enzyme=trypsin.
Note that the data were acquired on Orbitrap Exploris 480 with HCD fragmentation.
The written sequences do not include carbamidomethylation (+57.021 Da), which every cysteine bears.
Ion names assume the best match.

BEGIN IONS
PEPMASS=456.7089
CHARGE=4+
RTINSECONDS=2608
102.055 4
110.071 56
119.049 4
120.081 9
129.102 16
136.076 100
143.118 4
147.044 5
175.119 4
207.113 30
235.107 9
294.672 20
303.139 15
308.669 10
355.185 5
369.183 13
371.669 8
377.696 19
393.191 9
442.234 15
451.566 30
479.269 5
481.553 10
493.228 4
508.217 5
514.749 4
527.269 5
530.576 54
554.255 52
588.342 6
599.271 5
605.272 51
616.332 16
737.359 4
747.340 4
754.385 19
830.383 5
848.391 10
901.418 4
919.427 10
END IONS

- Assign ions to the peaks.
  imm(E) (102.06); imm(H) (110.07); imm(F) (120.08); imm(Y) (136.08); y1 (175.12); a2 (207.11); b2 (235.11); y5²⁺ (303.14); y6²⁺ (371.67); y3 (393.19); y13³⁺ (481.55); y4 (508.22); y14³⁺ (530.58); y15³⁺ (554.26); y5 (605.27)

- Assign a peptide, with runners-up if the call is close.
  YAFGRADEATHPDSMR
How sure: 0.99